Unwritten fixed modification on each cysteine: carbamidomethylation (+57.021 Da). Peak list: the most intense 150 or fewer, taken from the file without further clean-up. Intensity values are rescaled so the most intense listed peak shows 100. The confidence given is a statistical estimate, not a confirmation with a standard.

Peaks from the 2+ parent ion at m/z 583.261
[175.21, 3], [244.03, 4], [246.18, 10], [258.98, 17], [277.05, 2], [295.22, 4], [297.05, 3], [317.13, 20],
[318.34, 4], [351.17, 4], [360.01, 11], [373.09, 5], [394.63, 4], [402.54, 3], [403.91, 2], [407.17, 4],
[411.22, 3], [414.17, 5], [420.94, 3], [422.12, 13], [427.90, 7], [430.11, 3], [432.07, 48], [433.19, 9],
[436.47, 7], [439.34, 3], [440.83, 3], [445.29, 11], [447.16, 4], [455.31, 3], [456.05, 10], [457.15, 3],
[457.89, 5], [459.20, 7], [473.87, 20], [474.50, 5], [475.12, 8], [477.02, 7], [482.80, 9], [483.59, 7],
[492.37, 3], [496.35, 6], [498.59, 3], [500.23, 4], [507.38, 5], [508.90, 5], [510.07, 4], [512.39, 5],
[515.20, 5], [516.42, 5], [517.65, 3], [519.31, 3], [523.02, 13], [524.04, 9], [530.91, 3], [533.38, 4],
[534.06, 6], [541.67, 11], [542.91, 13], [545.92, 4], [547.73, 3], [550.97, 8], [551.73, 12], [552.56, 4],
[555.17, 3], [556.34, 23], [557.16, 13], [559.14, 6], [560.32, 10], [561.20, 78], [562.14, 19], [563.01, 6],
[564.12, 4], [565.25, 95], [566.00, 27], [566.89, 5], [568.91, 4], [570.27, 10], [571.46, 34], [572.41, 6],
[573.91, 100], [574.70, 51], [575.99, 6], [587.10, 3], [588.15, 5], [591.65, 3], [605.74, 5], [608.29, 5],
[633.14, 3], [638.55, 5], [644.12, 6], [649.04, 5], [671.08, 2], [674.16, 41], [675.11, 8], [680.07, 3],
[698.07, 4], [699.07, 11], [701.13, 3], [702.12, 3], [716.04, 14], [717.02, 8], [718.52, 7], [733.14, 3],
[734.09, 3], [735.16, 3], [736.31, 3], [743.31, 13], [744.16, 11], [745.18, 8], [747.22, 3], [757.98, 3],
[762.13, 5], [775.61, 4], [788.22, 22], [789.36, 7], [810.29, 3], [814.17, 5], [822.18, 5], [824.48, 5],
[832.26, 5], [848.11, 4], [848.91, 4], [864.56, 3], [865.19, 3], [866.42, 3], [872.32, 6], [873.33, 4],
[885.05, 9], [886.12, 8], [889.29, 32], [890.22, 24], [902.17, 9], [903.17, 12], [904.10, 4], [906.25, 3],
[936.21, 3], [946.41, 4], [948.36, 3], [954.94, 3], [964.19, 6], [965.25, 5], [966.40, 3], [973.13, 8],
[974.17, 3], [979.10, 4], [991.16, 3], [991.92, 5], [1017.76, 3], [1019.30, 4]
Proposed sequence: EM(ox)TNLEDAAR
Confidence: 0.99
Modified residues: oxidation on M2 | Calculated mass: 1164.5081 Da | Intensity explained: 40% | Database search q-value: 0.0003 | Source protein: CBS domain-containing protein (KP509_19G055500, A0A8T2SMA7) | Location: 203-212 | Taxon: Ceratopteris richardii | Neutral mass: 1164.507 Da | Order taken from the database: E1-M2, A9-R10
Ion assignments:
- 246.18: y2
- 258.98: b2-H2O
- 277.05: b2
- 317.13: y3
- 360.01: b3-H2O
- 432.07: y4
- 433.19: y4 isotope
- 445.29: y8++
- 473.87: b4-H2O
- 561.20: y5
- 562.14: y5 isotope
- 573.91: precursor-H2O++
- 587.10: b5-H2O
- 588.15: b5-NH3
- 674.16: y6
- 675.11: y6 isotope
- 716.04: b6-H2O
- 717.02: b6-H2O isotope
- 734.09: b6
- 788.22: y7
- 789.36: y7 isotope
- 889.29: y8
- 890.22: y8 isotope
- 902.17: b8-H2O
- 903.17: b8-NH3
- 904.10: b8-NH3 isotope
- 973.13: b9-H2O

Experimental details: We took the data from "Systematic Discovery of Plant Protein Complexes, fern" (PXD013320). Sample origin: Ceratopteris richardii. The sample: run type: fraction series; material: frond extract; extract: native extract, size exclusion chromatography. The protease here was trypsin. Measured on Orbitrap Fusion. MS2 resolution: low (0.5 m/z tolerance).